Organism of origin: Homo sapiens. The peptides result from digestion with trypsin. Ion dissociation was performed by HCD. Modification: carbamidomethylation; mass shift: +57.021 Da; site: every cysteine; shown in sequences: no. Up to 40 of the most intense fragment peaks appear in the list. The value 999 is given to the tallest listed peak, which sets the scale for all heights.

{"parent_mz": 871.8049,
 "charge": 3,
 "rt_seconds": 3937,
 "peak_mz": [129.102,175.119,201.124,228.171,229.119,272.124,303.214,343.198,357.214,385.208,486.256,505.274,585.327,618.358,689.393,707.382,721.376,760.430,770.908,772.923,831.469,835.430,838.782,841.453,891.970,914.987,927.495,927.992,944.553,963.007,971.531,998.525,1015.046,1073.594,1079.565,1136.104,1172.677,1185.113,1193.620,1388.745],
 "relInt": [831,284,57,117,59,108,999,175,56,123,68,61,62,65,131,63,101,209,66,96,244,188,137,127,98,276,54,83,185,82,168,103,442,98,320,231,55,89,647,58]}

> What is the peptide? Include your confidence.
VKDLESLFHRSEVELAAALSDKR (99%)

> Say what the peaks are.
175.119: y1
303.214: y2
505.274: y4
618.358: y5
689.393: y6
760.430: y7
831.469: y8
944.553: y9
1073.594: y10
1388.745: y13
772.923: y14^2
841.453: y15^2
914.987: y16^2
971.531: y17^2
1015.046: y18^2
1079.565: y19^2
1136.104: y20^2
1193.620: y21^2
838.782: y22^3
228.171: b2
343.198: b3
585.327: b5
721.376: b12^2
770.908: b13^2
835.430: b14^2
891.970: b15^2
927.495: b16^2
963.007: b17^2
998.525: b18^2
1185.113: y21-NH3^2
201.124: int(SL)
229.119: int(DL)
357.214: int(KDL)
385.208: int(ELAA)
486.256: int(KDLE)
927.992: b16^2 iso1